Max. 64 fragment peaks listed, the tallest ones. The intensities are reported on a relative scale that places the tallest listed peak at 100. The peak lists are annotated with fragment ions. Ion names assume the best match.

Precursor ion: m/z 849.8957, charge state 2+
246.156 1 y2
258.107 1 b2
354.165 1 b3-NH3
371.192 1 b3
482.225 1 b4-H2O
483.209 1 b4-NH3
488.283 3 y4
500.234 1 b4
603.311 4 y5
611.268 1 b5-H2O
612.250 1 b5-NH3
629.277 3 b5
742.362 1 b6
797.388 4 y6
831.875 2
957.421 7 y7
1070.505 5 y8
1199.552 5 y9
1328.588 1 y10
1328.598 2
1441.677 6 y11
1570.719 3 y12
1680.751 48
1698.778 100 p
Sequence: QELEEIC(cam)H(cam)DLEAR
Estimated probability: 90%
Could also be: n/a
Modifications: carbamidomethylation on C7 and carbamidomethylation on H8
Elemental formula: C69H111N21O27S
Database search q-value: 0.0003
Taxon: Mus musculus
Precursor neutral mass: 1697.777 Da
Residues whose order the peaks leave open: L10-E11, A12-R13

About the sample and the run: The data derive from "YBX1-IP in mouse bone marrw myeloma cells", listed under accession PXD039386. Sample from Mus musculus. Sample conditions: material: bone marrow myeloma cells; treatment: immunoprecipitation with anti-YBX1 antibody; extract: YBX1 immunoprecipitate, in-gel trypsin digest. Cleavage enzyme: trypsin. Spectra were acquired by CID fragmentation; the instrument was Q Exactive HF.